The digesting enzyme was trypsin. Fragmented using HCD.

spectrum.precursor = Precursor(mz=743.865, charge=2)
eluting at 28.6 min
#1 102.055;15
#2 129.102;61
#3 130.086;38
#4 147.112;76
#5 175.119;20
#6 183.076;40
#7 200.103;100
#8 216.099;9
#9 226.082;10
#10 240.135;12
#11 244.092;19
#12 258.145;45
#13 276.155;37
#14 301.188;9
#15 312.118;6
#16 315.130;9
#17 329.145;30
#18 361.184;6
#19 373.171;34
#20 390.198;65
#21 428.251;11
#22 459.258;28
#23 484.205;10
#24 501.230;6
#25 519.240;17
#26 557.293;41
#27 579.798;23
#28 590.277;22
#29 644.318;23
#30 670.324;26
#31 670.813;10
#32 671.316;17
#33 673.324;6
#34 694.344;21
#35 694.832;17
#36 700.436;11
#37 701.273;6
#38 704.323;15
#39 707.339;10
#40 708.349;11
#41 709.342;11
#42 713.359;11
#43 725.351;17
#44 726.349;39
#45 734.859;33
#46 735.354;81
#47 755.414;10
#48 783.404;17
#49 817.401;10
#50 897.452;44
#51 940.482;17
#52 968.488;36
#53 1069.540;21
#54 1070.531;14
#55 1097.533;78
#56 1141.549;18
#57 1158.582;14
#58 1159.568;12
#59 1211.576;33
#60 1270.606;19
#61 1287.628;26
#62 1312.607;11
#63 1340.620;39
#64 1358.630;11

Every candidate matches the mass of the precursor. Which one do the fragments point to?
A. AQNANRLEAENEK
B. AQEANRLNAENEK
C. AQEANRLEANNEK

Answer B: AQEANRLNAENEK. Count the b and y ions that match: 15 for A, 22 for B and 18 for C.

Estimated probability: 99%
Peak annotations:
- 102.055: immonium E
- 129.102: y1-H2O
- 130.086: y1-NH3
- 147.112: y1
- 183.076: b2-NH3
- 200.103: b2
- 216.099: internal-EN-CO
- 226.082: internal-EN-H2O
- 244.092: internal-EN
- 258.145: y2-H2O
- 276.155: y2
- 312.118: b3-NH3
- 315.130: internal-EAN
- 329.145: b3
- 373.171: y3-NH3
- 390.198: y3
- 501.230: y4-H2O
- 519.240: y4
- 579.798: y10++
- 590.277: y5
- 644.318: y11++
- 670.324: b6
- 670.813: b12++
- 671.316: b12++ iso1
- 704.323: y6
- 708.349: y12++
- 734.859: precursor-H2O++
- 735.354: precursor-NH3++
- 755.414: a7
- 783.404: b7
- 817.401: y7
- 897.452: b8
- 968.488: b9
- 1069.540: y9-H2O
- 1070.531: y9-NH3
- 1097.533: b10
- 1141.549: y10-NH3
- 1158.582: y10
- 1211.576: b11
- 1270.606: y11-NH3
- 1287.628: y11
- 1340.620: b12